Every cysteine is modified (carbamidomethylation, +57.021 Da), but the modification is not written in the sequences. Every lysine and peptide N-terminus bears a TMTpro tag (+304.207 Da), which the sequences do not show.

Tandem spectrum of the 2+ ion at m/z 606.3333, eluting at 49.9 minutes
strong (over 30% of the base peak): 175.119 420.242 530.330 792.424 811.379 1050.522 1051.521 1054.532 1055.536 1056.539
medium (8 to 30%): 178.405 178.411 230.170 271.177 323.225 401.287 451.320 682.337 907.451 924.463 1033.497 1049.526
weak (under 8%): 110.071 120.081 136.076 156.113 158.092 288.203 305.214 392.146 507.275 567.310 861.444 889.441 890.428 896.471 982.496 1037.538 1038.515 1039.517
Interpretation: N[+0.9840]FDEILR
Match probability: 0.99
Modified residues: deamidation on N1 | Monoisotopic mass: 1210.6518 Da | Bonds covered: 6 of 6 | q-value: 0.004 | Stretches of unproven order: none
Peak labels:
ion	m/z
y(1)	175.119
y(2)	288.203
y(3)	401.287
y(4)	530.330
y(6)	792.424
b(1)	420.242
b(2)	567.310
b(3)	682.337
b(4)	811.379
b(5)	924.463
b(6)	1037.538
y(1)-NH3	158.092
y(2)-NH3	271.177
a(5)	896.471
int. FDE	392.146
imm F	120.081
tag ion	305.214

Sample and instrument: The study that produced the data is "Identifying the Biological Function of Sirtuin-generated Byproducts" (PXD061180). The sample derives from Homo sapiens. Sample conditions: strain: HCT116; material: cell lysate; extract: soluble fraction after 48-58 °C heat gradient; multiplexed treatments: water control, O-acetyl-ADP-ribose, ADP-ribose, nicotinamide, NAD, AMP (1 mM each). Digestion protease: trypsin. Data were collected with HCD fragmentation on Orbitrap Fusion Lumos.